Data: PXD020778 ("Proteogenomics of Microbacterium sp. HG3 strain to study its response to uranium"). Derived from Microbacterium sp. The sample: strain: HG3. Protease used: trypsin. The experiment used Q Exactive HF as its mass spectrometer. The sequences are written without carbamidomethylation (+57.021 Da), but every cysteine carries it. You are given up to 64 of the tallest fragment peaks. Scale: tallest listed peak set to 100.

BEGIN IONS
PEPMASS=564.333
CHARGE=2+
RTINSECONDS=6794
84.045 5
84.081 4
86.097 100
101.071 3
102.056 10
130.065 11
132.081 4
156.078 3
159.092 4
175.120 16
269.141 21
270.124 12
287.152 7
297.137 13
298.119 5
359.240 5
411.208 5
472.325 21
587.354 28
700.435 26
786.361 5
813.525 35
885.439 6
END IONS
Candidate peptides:
  QWLLDLLAR 99%
Formula: C53H86N14O13 | Share of listed intensity explained: 78% | Neutral mass: 1126.651 Da
Assigned peaks: 84.045: Imm-Q-17, 86.097: Imm-L/I, 101.071: a1, 159.092: Imm-W, 175.120: y1, 287.152: a2, 297.137: b2-18, 298.119: b2-17, 359.240: y3, 411.208: b3-17, 472.325: y4, 587.354: y5, 700.435: y6, 813.525: y7